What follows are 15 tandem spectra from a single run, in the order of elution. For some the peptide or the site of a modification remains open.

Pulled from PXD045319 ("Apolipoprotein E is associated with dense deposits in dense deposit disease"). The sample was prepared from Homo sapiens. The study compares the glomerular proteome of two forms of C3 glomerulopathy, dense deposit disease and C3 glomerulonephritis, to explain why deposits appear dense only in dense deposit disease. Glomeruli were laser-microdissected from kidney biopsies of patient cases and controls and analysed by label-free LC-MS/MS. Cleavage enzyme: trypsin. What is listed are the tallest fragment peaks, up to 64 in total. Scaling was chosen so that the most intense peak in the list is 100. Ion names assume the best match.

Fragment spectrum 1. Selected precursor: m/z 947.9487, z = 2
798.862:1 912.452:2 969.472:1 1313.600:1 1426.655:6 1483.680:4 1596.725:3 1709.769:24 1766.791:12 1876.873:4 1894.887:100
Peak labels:
912.45,y10
969.47,y11
1313.60,y15
1426.66,y16
1483.68,y17
1596.73,y18
798.86,y18^2+
1709.77,y19
1766.79,y20
1894.89,precursor
Leading candidate: KGP[+15.9949]P[+15.9949]GP[+15.9949]P[+15.9949]GSSGP[+15.9949]P[+15.9949]GPAGATGR, 0.20; else KGP[+15.9949]P[+15.9949]GP[+15.9949]P[+15.9949]GSSGPP[+15.9949]GP[+15.9949]AGATGR, 0.20
Precursor neutral mass: 1893.883 Da

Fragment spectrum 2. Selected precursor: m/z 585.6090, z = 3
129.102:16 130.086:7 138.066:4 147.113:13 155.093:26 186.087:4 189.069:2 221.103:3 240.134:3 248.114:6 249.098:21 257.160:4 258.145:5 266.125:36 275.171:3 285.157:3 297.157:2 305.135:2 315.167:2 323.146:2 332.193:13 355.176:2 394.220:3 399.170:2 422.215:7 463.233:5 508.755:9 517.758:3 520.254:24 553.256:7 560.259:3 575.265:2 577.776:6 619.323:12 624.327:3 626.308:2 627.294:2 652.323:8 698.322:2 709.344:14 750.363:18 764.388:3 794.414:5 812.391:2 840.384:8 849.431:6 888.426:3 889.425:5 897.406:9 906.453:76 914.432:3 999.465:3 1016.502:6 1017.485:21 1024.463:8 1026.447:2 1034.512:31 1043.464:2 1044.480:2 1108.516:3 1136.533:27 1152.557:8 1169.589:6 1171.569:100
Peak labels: none
Leading candidate: unidentified
Precursor neutral mass: 1753.805 Da

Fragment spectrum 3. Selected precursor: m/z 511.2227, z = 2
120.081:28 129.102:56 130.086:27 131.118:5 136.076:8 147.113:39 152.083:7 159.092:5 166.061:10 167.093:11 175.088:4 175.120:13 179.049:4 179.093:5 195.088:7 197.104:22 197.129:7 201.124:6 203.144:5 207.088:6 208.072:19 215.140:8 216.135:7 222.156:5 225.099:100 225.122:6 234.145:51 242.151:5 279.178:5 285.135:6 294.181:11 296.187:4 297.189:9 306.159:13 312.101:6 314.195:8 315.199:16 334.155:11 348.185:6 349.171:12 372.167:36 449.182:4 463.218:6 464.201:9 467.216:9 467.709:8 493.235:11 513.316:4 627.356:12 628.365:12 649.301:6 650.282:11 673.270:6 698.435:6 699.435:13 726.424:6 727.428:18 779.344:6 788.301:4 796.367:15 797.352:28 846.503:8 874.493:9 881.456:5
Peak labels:
147.11,y1
234.15,y2
349.17,y3
464.20,y4
650.28,y5
797.35,y6
467.71,y7^2+
225.10,b2
372.17,b3
673.27,b5
788.30,b6
129.10,y1-H2O
130.09,y1-NH3
216.14,y2-H2O
779.34,y6-H2O
207.09,b2-H2O
197.10,a2
285.14,HF internal
306.16,FW-CO internal
334.16,FW internal
449.18,FWD internal
120.08,imm(F)
159.09,imm(W)
Leading candidate: SHFWDN[+0.9840]SK, 0.99
Formula: C46H60N12O15; Precursor mass error: +0.7 ppm; Protein's organism: Homo sapiens; Precursor neutral mass: 1020.431 Da; Order not fixed by the main ion series: none

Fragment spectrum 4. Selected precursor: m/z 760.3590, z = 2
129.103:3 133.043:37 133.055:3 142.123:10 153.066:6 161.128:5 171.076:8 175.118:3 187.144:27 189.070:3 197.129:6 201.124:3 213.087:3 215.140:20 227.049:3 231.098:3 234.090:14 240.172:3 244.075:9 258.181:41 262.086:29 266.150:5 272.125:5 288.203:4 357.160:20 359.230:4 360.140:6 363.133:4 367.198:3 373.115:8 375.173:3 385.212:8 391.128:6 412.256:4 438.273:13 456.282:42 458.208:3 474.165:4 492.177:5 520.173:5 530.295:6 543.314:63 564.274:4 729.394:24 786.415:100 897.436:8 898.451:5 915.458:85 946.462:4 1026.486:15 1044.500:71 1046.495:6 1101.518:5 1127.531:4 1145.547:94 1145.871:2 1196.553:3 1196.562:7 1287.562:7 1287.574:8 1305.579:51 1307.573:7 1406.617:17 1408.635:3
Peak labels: none
Leading candidate: not identified
Precursor neutral mass: 1518.703 Da

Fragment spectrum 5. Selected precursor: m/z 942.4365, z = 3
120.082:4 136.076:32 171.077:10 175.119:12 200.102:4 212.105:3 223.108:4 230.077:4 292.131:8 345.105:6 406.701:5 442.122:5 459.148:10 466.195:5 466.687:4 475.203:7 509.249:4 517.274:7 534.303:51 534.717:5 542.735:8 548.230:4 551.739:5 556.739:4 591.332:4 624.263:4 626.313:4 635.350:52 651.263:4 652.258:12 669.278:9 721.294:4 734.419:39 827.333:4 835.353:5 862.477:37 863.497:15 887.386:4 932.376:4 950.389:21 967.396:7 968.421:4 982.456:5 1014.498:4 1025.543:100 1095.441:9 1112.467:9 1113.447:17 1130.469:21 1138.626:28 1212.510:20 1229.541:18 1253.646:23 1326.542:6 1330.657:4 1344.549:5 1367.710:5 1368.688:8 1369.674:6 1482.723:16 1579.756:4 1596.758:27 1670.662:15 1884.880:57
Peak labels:
175.12,y1
534.30,y4
635.35,y5
734.42,y6
862.48,y7
1025.54,y8
1138.63,y9
1253.65,y10
1368.69,y11
1482.72,y12
1596.76,y13
200.10,b2
509.25,b5
669.28,b6
967.40,b9
1130.47,b10
1229.54,b11
517.27,y4-NH3
651.26,b6-H2O
475.20,b9-H2O^2+
1112.47,b10-H2O
1113.45,b10-NH3
1212.51,b11-NH3
1326.54,b12-NH3
1670.66,b15-NH3
212.11,PN internal
230.08,NN[+0.9840] internal
292.13,YQ internal
345.11,NN[+0.9840]D internal
459.15,NNN[+0.9840]D internal
136.08,imm(Y)
Leading candidate: QATAHC[+57.0215]PNSYVNNN[+0.9840]DIYQVTPVYR, 0.70; else QATAHC[+57.0215]PNSYVNN[+0.9840]NDIYQVTPVYR, 0.25; else QATAHC[+57.0215]PNSYVN[+0.9840]NNDIYQVTPVYR, 0.05
Protein's organism: Homo sapiens; Precursor neutral mass: 2824.288 Da

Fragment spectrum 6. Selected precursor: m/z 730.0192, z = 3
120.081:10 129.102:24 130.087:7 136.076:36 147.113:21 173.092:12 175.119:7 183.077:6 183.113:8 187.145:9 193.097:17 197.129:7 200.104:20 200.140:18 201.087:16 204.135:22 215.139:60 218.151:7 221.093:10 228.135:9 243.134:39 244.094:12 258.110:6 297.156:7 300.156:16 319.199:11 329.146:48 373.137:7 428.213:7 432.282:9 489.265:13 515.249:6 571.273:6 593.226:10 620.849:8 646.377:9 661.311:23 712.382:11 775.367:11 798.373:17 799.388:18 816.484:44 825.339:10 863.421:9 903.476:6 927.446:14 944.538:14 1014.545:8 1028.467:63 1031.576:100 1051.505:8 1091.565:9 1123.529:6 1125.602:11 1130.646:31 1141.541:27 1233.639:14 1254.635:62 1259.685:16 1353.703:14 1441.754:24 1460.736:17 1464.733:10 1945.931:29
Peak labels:
147.11,y1
204.14,y2
489.27,y5
661.31,y7
798.37,y8
1028.47,y10
1141.54,y11
571.27,y11^2+
1254.64,y12
1353.70,y13
863.42,y16^2+
1945.93,y18
243.13,b2
300.16,b3
129.10,y1-H2O
130.09,y1-NH3
1123.53,y11-H2O
1464.73,y14-NH3
215.14,a2
193.10,GY-CO internal
200.14,QV-CO internal
221.09,GY internal
228.14,QV internal
244.09,DQ internal
373.14,EDQ internal
136.08,imm(Y)
Leading candidate: IEGYEDQVLITEHGDLGN[+0.9840]GK, 0.95
Formula: C94H146N24O36; Precursor mass error: +1.2 ppm; Protein's organism: Homo sapiens; Precursor neutral mass: 2187.036 Da; Order not fixed by the main ion series: I1-E2, E5-Q7, T11-E12, G14-D15, L16-N18

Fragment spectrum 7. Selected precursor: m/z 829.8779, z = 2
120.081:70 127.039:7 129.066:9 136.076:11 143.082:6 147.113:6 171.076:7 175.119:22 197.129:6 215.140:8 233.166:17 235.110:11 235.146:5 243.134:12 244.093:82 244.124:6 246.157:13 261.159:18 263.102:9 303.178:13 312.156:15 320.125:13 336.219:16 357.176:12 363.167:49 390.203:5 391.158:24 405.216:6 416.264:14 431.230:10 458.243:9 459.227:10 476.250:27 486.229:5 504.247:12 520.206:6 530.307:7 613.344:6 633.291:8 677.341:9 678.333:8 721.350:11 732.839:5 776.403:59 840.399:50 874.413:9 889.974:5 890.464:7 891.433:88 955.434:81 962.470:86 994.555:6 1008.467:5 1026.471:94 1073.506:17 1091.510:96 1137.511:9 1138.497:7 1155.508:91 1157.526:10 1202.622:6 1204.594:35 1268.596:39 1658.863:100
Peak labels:
175.12,y1
303.18,y2
416.26,y3
530.31,y4
677.34,y5
840.40,y6
955.43,y7
1026.47,y8
1155.51,y9
1268.60,y10
129.07,b2
244.09,b3
391.16,b4
504.25,b5
633.29,b6
613.34,y5-CH4SO
776.40,y6-CH4SO
891.43,y7-CH4SO
962.47,y8-CH4SO
1091.51,y9-CH4SO
1137.51,y9-H2O
1138.50,y9-NH3
1204.59,y10-CH4SO
363.17,a4
476.25,a5
215.14,LE-CO internal
233.17,FL-CO internal
235.11,DF-CO internal
243.13,LE internal
261.16,FL internal
263.10,DF internal
320.13,GDF internal
390.20,FLE internal
120.08,imm(F)
136.08,imm(Y)
Leading candidate: AGDFLEAN[+0.9840]YM[+15.9949]NLQR, 0.99
Formula: C71H107N19O25S; Precursor mass error: +0.4 ppm; Protein's organism: Homo sapiens; Precursor neutral mass: 1657.741 Da; Order not fixed by the main ion series: A1-G2

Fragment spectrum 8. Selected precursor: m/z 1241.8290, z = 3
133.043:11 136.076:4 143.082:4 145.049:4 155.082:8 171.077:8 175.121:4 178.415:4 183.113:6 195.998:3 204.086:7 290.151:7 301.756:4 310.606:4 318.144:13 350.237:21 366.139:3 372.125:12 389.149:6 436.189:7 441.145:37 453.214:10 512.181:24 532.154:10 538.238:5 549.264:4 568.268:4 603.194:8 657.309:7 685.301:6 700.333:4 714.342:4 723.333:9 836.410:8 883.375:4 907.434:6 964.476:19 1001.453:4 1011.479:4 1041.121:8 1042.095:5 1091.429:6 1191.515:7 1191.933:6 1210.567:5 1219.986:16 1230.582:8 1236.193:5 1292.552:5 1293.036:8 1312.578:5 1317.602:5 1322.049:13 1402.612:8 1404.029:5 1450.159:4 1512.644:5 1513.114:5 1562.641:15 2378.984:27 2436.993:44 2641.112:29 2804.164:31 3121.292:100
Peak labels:
436.19,y3
549.26,y4
723.33,y6
836.41,y7
964.48,y9
1230.58,y11
1317.60,y12
883.38,y15^2+
1091.43,y19^2+
2436.99,y22
1292.55,y23^2+
2641.11,y24
2804.16,y25
1512.64,y27^2+
3121.29,y28
372.13,b3
532.15,b4
603.19,b5
155.08,PG internal
318.14,PGY internal
389.15,DLC[+57.0215] internal
685.30,PGYYGF internal
133.04,imm(C(cam))
136.08,imm(Y)
Leading candidate: C[+39.9949]DLC[+57.0215]APGYYGFGPTGC[+57.0215]QAC[+57.0215]QC[+57.0215]SHEGALSSLC[+57.0215]EK, 0.70
Precursor neutral mass: 3722.465 Da

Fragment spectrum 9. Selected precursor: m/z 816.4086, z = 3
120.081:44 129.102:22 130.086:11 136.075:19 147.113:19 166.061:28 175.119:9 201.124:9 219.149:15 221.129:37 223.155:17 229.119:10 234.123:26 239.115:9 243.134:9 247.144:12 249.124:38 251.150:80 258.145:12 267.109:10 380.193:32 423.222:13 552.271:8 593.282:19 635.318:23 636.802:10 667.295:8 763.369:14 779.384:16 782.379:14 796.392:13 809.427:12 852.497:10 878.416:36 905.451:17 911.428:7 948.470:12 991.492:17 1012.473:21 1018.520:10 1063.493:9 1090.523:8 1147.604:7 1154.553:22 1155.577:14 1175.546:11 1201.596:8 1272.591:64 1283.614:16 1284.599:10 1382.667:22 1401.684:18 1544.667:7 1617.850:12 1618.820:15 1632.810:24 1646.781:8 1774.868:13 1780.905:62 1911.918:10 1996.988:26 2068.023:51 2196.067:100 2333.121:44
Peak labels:
147.11,y1
423.22,y3
796.39,y6
1617.85,y13
809.43,y13^2+
1780.91,y14
1996.99,y16
2068.02,y17
251.15,b2
380.19,b3
552.27,b5
667.30,b6
948.47,b16^2+
129.10,y1-H2O
130.09,y1-NH3
258.15,y2-H2O
1090.52,y18-NH3^2+
223.16,a2
120.08,imm(F)
136.08,imm(Y)
Leading candidate: LHEATDYPWRPALTPFEFQ[+0.9840]K, 0.98
Formula: C116H163N27O32; Precursor mass error: +3.4 ppm; Protein's organism: Homo sapiens; Precursor neutral mass: 2446.204 Da; Order not fixed by the main ion series: L1-H2, P8-T14, P15-F16, F18-Q19

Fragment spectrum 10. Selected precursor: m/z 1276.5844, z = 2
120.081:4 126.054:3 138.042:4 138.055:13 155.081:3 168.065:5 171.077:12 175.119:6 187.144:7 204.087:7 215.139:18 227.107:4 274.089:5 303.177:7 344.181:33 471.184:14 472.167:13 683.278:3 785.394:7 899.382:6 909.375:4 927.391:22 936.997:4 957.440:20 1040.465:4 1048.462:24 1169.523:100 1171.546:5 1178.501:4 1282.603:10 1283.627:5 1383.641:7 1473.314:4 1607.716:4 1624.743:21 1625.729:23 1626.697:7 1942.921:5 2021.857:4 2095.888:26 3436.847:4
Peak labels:
175.12,y1
785.39,y6
957.44,y8
1169.52,y10
1282.60,y11
1624.74,y14
2095.89,y19
1048.46,y19^2+
215.14,b2
344.18,b3
1383.64,b13
1607.72,y14-NH3
187.14,a2
155.08,PG internal
472.17,PGN[+0.9840]SD internal
120.08,imm(F)
Leading candidate: TLEIPGN[+0.9840]SDPNMIPDGDFNSYVR, 0.65; else TLEIPGNSDPN[+0.9840]MIPDGDFNSYVR, 0.20
Precursor neutral mass: 2551.154 Da

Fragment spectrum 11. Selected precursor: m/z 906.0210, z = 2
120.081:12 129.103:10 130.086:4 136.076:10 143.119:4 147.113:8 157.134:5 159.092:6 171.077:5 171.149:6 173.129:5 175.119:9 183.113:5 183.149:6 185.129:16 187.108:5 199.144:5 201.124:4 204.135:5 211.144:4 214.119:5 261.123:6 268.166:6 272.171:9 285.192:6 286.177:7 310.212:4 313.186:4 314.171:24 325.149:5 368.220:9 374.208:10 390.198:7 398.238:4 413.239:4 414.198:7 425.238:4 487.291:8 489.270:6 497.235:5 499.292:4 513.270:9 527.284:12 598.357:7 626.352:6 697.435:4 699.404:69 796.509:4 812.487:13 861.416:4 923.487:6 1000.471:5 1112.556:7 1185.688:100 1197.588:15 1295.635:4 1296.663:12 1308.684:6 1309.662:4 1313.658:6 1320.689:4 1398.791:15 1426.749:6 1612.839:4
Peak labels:
147.11,y1
390.20,y3
489.27,y4
699.40,y6
812.49,y7
1185.69,y10
1398.79,y13
185.13,b2
314.17,b3
413.24,b4
527.28,b6
626.35,b7
129.10,y1-H2O
130.09,y1-NH3
157.13,a2
286.18,a3
598.36,a7
183.15,LP-CO internal
211.14,LP internal
214.12,VN internal
261.12,PY internal
310.21,PLV internal
313.19,VGGV internal
374.21,PYL internal
487.29,PYLL internal
136.08,imm(Y)
Leading candidate: IAEVGGVPYLLPLVNQ[+0.9840]K, 0.75; else IAEVGGVPYLLPLVN[+0.9840]QK, 0.25
Protein's organism: Homo sapiens; Precursor neutral mass: 1810.027 Da

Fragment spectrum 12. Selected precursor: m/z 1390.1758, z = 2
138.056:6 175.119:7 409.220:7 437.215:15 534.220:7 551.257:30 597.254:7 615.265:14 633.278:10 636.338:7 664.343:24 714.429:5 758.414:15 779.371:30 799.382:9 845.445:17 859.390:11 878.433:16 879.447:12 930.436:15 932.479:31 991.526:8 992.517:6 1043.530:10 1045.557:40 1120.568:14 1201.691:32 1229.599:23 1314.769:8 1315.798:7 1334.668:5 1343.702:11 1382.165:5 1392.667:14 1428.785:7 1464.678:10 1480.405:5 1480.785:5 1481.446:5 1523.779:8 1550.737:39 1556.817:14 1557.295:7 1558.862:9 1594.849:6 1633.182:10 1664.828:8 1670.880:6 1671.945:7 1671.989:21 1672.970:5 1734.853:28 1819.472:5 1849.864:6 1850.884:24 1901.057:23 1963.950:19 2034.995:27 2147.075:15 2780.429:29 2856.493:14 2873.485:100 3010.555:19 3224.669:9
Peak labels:
175.12,y1
859.39,y7
930.44,y8
1043.53,y9
1229.60,y10
1392.67,y11
1734.85,y15
1849.86,y16
2147.08,y19
633.28,b6
1550.74,b15
615.27,b6-H2O
799.38,b8-H2O
409.22,IASH internal
Leading candidate: STQ[+0.9840]DTVIALDALSAYWIASHTTEER, 0.80
Precursor neutral mass: 2778.337 Da

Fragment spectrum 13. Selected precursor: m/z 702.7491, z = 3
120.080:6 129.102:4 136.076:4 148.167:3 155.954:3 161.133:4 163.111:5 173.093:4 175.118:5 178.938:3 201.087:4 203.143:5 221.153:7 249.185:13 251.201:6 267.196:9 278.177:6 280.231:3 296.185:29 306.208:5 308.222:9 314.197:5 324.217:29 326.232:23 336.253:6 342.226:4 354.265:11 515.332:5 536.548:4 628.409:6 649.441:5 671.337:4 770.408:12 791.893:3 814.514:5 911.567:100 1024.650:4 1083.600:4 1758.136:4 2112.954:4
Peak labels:
175.12,y1
515.33,y4
628.41,y5
814.51,y7
911.57,y8
1024.65,y9
201.09,b2
671.34,b7
770.41,b8
173.09,a2
Leading candidate: AQ[+0.9840]ASAQLVIQALPSVLINIR, 0.85
Formula: C94H164N26O28; Precursor mass error: +2.2 ppm; Protein's organism: Homo sapiens; Precursor neutral mass: 2105.225 Da; Order not fixed by the main ion series: A1-Q2, A3-L7, I9-A11, S14-V15, I17-I19

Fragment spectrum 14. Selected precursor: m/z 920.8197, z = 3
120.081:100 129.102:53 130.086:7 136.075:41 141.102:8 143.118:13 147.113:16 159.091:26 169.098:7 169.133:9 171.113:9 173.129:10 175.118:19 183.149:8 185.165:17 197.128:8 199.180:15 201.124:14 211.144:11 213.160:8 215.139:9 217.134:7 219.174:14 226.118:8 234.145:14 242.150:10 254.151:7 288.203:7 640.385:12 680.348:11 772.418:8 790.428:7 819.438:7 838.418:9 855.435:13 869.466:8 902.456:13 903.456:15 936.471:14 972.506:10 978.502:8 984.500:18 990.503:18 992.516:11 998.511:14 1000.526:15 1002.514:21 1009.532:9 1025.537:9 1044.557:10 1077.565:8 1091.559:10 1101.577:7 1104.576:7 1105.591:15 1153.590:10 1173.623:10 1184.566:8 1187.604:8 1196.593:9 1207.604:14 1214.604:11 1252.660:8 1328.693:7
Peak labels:
147.11,y1
234.15,y2
680.35,y5
936.47,y7
1184.57,y9
992.52,b9
1105.59,b10
1207.60,b21^2+
129.10,y1-H2O
130.09,y1-NH3
120.08,imm(F)
136.08,imm(Y)
159.09,imm(W)
Leading candidate: K[+14.0157]YSVWIGGSILASLSTFQQM[+15.9949]WISK, 0.30
Precursor neutral mass: 2759.437 Da

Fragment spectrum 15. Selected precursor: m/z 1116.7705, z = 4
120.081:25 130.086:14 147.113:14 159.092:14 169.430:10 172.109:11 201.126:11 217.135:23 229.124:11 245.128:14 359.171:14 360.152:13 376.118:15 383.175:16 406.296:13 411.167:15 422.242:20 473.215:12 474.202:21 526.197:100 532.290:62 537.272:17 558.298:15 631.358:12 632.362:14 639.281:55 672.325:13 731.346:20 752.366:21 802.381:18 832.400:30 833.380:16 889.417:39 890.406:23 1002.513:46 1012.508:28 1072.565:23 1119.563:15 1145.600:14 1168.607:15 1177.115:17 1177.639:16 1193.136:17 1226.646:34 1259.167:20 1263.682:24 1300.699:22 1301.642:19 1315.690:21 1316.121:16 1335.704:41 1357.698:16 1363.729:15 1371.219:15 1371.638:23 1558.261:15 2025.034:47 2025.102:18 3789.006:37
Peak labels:
147.11,y1
422.24,y3
537.27,y4
731.35,y5
802.38,y6
889.42,y7
1002.51,y8
558.30,y9^2+
1301.64,y11
1012.51,y17^2+
130.09,y1-NH3
359.17,PFN internal
376.12,MED internal
473.22,PFNN internal
120.08,imm(F)
159.09,imm(W)
Leading candidate: AAPFNNWMESAMEDLQDMFIVHTIEEIEGLISAH[+57.0215]DQFK, 0.40
Precursor neutral mass: 4463.053 Da